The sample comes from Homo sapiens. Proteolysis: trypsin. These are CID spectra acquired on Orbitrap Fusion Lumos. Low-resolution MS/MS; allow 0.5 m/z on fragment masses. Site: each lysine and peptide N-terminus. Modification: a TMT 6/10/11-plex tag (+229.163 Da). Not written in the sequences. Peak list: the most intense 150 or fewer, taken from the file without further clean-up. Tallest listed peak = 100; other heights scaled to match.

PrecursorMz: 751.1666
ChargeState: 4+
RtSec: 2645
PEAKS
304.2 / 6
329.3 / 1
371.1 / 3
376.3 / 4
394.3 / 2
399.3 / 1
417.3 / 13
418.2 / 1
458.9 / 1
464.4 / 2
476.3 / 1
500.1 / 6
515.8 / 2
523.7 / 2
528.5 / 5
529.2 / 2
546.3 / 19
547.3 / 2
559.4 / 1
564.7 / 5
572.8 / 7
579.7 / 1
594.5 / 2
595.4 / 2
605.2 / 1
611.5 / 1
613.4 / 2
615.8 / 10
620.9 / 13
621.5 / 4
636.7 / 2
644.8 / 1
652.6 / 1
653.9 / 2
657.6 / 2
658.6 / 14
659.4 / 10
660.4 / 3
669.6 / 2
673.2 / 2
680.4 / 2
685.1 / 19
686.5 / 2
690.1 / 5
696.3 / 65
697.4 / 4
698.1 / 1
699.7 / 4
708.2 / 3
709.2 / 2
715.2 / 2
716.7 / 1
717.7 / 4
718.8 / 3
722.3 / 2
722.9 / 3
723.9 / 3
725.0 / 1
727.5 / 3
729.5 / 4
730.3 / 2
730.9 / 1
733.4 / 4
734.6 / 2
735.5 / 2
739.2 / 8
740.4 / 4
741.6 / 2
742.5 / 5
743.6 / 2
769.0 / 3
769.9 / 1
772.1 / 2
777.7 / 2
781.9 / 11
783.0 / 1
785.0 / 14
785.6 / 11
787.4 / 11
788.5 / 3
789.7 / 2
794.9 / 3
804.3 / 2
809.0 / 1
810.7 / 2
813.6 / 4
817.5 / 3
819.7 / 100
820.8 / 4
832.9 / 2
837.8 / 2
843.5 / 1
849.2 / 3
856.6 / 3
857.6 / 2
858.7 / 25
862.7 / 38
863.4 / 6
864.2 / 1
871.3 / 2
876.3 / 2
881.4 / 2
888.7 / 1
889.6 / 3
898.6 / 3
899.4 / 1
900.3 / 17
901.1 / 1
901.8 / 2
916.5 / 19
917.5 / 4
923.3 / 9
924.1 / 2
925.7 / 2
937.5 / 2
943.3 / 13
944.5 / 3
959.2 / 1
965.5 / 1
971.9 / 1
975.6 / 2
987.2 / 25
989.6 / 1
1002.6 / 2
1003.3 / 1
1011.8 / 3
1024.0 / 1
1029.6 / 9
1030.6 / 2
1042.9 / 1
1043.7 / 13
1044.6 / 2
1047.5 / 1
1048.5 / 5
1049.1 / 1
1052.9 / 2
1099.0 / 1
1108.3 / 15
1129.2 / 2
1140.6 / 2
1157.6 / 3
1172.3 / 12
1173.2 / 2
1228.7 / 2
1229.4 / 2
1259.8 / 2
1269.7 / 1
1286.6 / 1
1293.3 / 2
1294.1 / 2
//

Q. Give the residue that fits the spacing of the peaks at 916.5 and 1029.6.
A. The separation is 113.1, consistent with leucine or isoleucine (L/I) at residue mass 113.1.

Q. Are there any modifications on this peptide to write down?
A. Yes, the peptide is modified: oxidation on M11.

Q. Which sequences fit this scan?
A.
- VLKEQALQEAM(ox)EQLEQLELER - 99%

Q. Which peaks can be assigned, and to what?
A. 304.2 (y2), 417.3 (y3), 546.3 (y4), 659.4 (y5), 787.4 (y6), 916.5 (y7), 1029.6 (y8), 1157.6 (y9), 817.5 (y13^2+), 620.9 (b7^2+), 685.1 (b8^2+), 785.0 (b10^2+), 858.7 (b11^2+), 923.3 (b12^2+), 987.2 (b13^2+), 1043.7 (b14^2+), 1108.3 (b15^2+), 1172.3 (b16^2+), 898.6 (y7-H2O), 418.2 (y3 isotope), 547.3 (y4 isotope), 660.4 (y5 isotope), 788.5 (y6 isotope), 899.4 (y7-H2O isotope), 917.5 (y7 isotope), 1030.6 (y8 isotope)

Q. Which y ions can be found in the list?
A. y2, y3, y4, y5, y6, y7, y8, y9 and y13.

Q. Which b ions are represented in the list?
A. b7, b8, b10, b11, b12, b13, b14, b15 and b16.

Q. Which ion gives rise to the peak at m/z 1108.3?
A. That peak, m/z 1108.3, is b15^2+: the first 15 residues (VLKEQALQEAMEQLE), charge 2+.